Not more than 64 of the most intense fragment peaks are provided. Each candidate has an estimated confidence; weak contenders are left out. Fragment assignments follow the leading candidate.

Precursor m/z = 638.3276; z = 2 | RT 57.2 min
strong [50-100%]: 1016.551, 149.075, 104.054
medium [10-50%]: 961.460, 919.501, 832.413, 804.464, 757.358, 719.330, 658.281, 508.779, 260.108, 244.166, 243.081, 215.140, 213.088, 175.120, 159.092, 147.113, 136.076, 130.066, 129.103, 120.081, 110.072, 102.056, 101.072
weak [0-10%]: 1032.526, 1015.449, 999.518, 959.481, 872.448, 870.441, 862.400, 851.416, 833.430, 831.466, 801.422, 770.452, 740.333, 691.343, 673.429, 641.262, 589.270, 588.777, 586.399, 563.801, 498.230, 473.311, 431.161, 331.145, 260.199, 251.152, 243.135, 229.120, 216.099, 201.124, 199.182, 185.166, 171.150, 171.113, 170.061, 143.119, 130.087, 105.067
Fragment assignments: 147.11 y(1) | 260.20 y(2) | 473.31 y(4) | 586.40 y(5) | 673.43 y(6) | 804.46 y(7) | 919.50 y(8) | 1016.55 y(9) | 508.78 y(9)^2 | 260.11 b(2) | 129.10 y(1)-18 | 130.09 y(1)-17 | 999.52 y(9)-17 | 563.80 y(10)-18^2 | 243.08 b(2)-17 | 431.16 PDMS internal | 101.07 Q immonium | 104.05 M immonium
Candidate: MQPDMSLNVIK [very high]
Chemical formula: C54H94N14O17S2
Matched intensity: 45%
Protein: Receptor-interacting serine/threonine-protein kinase 1 (RIPK1, Q13546)
Location: 1-11
Protein's organism: Homo sapiens
Measured neutral mass: 1274.641 Da
Order not fixed by the main ion series: M1-Q2, N8-V9

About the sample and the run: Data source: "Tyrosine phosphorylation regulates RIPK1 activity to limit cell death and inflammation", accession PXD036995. Source organism: Homo sapiens. The study asks how tyrosine phosphorylation of RIPK1 regulates TNF-induced cell death and inflammation. For the proteomics part, Flag-tagged human RIPK1 was overexpressed in HEK293T cells and immunoprecipitated to identify associated proteins, including candidate kinases, by LC-MS/MS of excised gel bands. The sample: strain: HEK293T; material: cells; genotype: overexpression of Flag-tagged human RIPK1; treatment: anti-Flag pull-down of Flag-RIPK1; extract: anti-Flag immunoprecipitate, in-gel tryptic digest. Protease used: trypsin. MS instrument: Orbitrap Fusion | fragmentation: HCD.